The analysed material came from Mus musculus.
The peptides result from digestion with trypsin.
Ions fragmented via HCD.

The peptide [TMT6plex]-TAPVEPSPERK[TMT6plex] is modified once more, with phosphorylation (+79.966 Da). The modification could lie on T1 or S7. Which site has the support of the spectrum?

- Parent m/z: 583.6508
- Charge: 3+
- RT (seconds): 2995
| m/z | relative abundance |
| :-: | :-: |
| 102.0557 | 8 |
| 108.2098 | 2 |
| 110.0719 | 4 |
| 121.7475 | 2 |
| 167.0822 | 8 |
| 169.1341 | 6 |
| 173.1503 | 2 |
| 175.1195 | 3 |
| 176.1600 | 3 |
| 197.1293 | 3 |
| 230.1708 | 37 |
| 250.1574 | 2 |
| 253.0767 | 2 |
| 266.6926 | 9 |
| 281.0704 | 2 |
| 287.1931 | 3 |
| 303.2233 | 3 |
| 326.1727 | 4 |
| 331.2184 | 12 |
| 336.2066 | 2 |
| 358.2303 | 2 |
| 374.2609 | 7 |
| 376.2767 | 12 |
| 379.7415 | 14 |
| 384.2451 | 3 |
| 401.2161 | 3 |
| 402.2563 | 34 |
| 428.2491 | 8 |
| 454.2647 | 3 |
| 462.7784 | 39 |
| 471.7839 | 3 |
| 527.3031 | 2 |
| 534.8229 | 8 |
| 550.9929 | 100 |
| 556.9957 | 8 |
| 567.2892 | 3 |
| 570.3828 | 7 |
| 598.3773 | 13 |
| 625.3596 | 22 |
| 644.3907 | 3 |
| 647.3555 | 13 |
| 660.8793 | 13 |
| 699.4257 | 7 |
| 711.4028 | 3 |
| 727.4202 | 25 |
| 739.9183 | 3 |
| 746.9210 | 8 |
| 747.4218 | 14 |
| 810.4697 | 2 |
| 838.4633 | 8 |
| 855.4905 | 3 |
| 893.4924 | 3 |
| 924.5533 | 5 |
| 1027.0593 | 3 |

Take b_2 at 402.2563, b_4 at 598.3773 and b_5 at 727.4202: this evidence fits S7 and not T1. The site turns out to be S7: [TMT6plex]-TAPVEPS[Phospho]PERK[TMT6plex].

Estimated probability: 0.99
Peak assignments: 102.0557 E immonium, 169.1341 internal PV-CO, 197.1293 internal PV, 230.1708 whole tag, 266.6926 y_2 2+, 303.2233 a_1, 326.1727 internal PVE, 331.2184 b_1, 374.2609 a_2, 376.2767 y_1, 379.7415 y_4 2+, 384.2451 b_2-H2O, 402.2563 b_2, 462.7784 y_6-H3PO4 2+, 527.3031 y_7-H3PO4 2+, 550.9929 p-H3PO4 3+, 570.3828 a_4, 598.3773 b_4, 625.3596 y_9-H3PO4 2+, 644.3907 y_3-NH3, 660.8793 y_10-H3PO4 2+, 699.4257 a_5, 727.4202 b_5, 893.4924 b_7-H3PO4, 924.5533 y_6-H3PO4